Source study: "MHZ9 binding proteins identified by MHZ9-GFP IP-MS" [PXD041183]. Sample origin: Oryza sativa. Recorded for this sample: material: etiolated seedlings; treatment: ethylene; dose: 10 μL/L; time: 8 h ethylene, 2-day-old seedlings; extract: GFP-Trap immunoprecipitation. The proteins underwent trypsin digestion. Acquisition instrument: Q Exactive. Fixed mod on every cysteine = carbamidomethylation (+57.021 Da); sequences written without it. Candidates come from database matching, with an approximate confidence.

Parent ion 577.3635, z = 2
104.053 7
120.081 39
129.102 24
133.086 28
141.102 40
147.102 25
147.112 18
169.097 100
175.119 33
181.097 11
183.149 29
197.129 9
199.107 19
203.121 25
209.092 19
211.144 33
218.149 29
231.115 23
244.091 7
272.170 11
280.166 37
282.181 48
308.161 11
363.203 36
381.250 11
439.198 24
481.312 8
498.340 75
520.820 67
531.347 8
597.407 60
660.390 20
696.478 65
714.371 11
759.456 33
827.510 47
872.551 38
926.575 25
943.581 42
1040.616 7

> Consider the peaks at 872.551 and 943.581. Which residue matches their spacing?
Observed difference: 71.030. Matching residue: alanine (A). Residue mass: 71.037.

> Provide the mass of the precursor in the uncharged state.
Result 1152.712 Da; calc: (m/z − 1.00728) × 2.

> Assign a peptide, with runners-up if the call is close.
IPALVETLVAK [0.99]

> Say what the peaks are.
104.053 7 ?
120.081 39 ?
129.102 24 y1-H2O
133.086 28 ?
141.102 40 ?
147.102 25 ?
147.112 18 y1
169.097 100 ?
175.119 33 ?
181.097 11 ?
183.149 29 a2
197.129 9 ?
199.107 19 ?
203.121 25 ?
209.092 19 ?
211.144 33 b2
218.149 29 y2
231.115 23 ?
244.091 7 ?
272.170 11 ?
280.166 37 ?
282.181 48 b3
308.161 11 ?
363.203 36 ?
381.250 11 int(PALV)
439.198 24 ?
481.312 8 ?
498.340 75 ?
520.820 67 y10^2
531.347 8 y5
597.407 60 ?
660.390 20 y6
696.478 65 ?
714.371 11 ?
759.456 33 y7
827.510 47 ?
872.551 38 y8
926.575 25 ?
943.581 42 y9
1040.616 7 ?

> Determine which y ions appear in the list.
y1, y2, y5, y6, y7, y8, y9 and y10.

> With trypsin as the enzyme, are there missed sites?
Count: 0.

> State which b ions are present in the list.
b2 and b3.

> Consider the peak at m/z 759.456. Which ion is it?
The identity of the m/z 759.456 peak is y7: the last 7 residues (VETLVAK), charge 1+.